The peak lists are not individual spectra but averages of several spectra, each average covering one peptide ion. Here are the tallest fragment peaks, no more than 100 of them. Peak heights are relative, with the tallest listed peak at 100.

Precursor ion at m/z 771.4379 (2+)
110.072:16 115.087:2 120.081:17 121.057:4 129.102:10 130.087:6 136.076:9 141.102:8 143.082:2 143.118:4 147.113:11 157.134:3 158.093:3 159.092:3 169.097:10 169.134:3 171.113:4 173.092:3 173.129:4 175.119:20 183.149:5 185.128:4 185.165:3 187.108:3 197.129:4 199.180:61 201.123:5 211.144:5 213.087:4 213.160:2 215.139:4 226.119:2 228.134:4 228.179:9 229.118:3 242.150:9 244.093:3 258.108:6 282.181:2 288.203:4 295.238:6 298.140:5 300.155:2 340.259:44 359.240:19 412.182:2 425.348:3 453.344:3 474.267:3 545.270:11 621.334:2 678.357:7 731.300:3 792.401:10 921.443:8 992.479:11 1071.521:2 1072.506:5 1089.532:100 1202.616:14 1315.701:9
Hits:
1. LIILPAENGFDALR, very high, 99%
Modified residues: none; Calculated mass: 1540.8613 Da; Species: Escherichia coli; Residues the ladder does not order: none
Assigned peaks: 1089.532: y10+ | 199.180: a2+ | 340.259: b3+ | 175.119: y1+ | 359.240: y3+ | 120.081: immonium F | 1202.616: y11+ | 992.479: y9+ | 545.270: y10++ | 792.401: y7+ | 169.097: internal PA | 1315.701: y12+ | 921.443: y8+ | 141.102: internal PA-CO | 678.357: y6+ | 1072.506: y10-NH3+ | 298.140: internal PAE | 183.149: internal LP-CO | 211.144: internal LP | 288.203: y2+ | 185.128: internal AL | 158.093: y1-NH3+ | 157.134: internal AL-CO | 425.348: a4+ | 453.344: b4+ | 244.093: internal EN | 474.267: y4+ | 1071.521: y10-H2O+ | 300.155: internal DAL | 282.181: internal LPA | 412.182: internal PAEN | 621.334: y5+

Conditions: The sample originates from Escherichia coli. Which fragmentation method? HCD.